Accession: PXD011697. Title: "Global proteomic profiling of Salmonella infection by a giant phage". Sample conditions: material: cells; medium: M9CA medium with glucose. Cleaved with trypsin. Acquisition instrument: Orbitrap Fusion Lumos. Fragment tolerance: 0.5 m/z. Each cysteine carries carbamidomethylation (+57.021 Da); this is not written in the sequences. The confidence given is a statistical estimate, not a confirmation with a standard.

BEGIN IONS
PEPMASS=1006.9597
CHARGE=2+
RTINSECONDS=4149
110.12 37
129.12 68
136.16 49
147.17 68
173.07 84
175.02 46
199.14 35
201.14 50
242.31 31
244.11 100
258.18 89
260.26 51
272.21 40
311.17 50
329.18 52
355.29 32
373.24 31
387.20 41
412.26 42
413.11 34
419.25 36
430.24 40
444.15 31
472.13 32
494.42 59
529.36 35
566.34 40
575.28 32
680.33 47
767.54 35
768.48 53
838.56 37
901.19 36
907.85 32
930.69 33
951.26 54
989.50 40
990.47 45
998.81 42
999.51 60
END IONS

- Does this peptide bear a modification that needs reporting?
  None.

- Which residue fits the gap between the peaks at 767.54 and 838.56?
  The two peaks differ by 71.02; this matches alanine (A), residue mass 71.04.

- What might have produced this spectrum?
  TAAEGVCEEDLASDAAYLK
Conf.: high

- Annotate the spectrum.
  * 129.12 = y1-H2O
* 136.16 = imm(Y)
* 147.17 = y1
* 173.07 = b2
* 242.31 = y2-H2O
* 244.11 = b3
* 260.26 = y2
* 355.29 = b4-H2O
* 373.24 = b4
* 412.26 = b5-H2O
* 430.24 = b5
* 494.42 = y4
* 529.36 = b6
* 680.33 = y6
* 767.54 = y7
* 838.56 = y8
* 951.26 = y9

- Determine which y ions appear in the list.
  y1, y2, y4, y6, y7, y8 and y9.